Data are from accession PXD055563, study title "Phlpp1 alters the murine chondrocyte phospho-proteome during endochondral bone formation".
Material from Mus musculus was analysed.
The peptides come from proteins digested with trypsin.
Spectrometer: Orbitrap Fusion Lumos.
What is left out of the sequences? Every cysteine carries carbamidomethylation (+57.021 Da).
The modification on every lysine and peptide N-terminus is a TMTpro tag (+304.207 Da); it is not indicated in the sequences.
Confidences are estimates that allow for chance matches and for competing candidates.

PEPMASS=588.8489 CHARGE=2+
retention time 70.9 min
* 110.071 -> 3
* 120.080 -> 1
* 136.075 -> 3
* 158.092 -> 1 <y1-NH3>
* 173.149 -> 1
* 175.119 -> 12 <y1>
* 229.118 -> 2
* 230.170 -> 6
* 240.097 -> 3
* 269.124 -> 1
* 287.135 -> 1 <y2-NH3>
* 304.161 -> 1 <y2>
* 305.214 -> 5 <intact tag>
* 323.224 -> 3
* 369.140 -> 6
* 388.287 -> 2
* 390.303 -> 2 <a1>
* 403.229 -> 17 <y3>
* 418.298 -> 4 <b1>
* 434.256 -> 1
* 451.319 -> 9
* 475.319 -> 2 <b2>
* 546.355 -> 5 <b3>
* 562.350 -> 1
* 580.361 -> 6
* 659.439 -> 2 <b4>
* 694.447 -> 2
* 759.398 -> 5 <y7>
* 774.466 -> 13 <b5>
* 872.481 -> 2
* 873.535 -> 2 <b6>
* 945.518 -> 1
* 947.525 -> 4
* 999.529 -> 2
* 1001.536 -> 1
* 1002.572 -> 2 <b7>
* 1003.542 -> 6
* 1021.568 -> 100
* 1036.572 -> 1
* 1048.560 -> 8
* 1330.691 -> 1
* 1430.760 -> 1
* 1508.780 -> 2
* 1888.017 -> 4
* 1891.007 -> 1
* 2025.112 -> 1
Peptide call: LGAIDVER
Posterior probability: 99%
PTMs: only the fixed ones | Bonds covered: 7 of 7 | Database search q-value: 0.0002 | Neutral mass: 1175.683 Da